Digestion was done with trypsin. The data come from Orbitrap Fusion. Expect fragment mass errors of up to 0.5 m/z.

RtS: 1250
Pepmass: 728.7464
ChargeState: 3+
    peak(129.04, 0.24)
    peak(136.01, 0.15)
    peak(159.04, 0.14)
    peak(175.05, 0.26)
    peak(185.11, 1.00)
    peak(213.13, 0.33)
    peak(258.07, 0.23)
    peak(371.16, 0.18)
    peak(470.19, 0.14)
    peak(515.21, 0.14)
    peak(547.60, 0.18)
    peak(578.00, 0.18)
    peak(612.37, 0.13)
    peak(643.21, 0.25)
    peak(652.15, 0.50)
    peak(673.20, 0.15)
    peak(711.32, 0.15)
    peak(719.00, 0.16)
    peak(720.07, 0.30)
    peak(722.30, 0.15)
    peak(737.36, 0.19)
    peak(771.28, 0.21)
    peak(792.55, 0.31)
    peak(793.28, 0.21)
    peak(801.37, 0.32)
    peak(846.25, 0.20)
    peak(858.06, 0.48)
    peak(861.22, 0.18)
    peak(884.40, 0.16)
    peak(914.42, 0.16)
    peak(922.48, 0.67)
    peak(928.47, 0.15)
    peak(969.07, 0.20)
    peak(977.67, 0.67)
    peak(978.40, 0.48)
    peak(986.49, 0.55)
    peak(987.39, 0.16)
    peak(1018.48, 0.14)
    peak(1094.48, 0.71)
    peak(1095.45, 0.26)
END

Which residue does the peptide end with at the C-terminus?
Arginine (R).

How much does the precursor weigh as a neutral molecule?
2183.217 Da, i.e. (m/z − 1.00728) × 3.

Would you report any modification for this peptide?
No, none to report.

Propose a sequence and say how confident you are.
  LVQEIQQNHPLLQQAAVVR | confident

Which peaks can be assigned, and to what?
* 175.05 = y(1)
* 515.21 = y(5)
* 258.07 = y(5)(2+)
* 643.21 = y(6)
* 771.28 = y(7)
* 884.40 = y(8)
* 1094.48 = y(10)
* 547.60 = y(10)(2+)
* 673.20 = y(12)(2+)
* 737.36 = y(13)(2+)
* 801.37 = y(14)(2+)
* 858.06 = y(15)(2+)
* 922.48 = y(16)(2+)
* 986.49 = y(17)(2+)
* 213.13 = b(2)
* 470.19 = b(4)
* 711.32 = b(6)
* 185.11 = a(2)
* 1095.45 = y(10)+i